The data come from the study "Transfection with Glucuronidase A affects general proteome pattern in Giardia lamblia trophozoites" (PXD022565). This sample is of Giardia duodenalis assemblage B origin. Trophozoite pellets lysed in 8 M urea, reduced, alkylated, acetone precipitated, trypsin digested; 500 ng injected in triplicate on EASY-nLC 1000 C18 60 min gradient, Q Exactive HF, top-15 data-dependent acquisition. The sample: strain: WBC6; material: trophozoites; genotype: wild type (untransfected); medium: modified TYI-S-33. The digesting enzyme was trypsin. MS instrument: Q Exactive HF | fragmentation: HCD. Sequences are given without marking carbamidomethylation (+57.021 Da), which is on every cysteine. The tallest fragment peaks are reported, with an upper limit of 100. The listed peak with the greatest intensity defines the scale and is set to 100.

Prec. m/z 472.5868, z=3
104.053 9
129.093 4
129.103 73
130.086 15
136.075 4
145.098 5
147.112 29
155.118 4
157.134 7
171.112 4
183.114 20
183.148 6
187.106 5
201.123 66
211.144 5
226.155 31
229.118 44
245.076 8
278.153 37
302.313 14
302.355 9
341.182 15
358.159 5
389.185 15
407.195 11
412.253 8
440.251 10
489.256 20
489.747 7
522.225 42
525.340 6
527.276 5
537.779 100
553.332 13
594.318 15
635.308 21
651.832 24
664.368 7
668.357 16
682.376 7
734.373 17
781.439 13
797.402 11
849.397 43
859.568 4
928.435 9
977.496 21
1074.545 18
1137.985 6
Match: LDLPKDVLDEMK [0.99]
Precursor error: +0.6 ppm | Explained intensity: 85% | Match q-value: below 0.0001 | Neutral mass: 1414.739 Da
Peak assignments: 104.053 (immonium M), 129.103 (y1-18), 130.086 (y1-17), 147.112 (y1), 183.148 (internal-LP-28), 201.123 (a2), 211.144 (internal-LP), 226.155 (internal-PK), 229.118 (b2), 245.076 (internal-DE), 278.153 (y2), 341.182 (internal-PKD), 358.159 (internal-LDE), 389.185 (y3-18), 407.195 (y3), 440.251 (internal-PKDV), 489.256 (y8^2+), 522.225 (y4), 537.779 (y9^2+), 553.332 (internal-PKDVL), 594.318 (y10^2+), 635.308 (y5), 651.832 (y11^2+), 664.368 (b6-18), 668.357 (internal-PKDVLD), 682.376 (b6), 734.373 (y6), 781.439 (b7), 849.397 (y7), 977.496 (y8), 1074.545 (y9)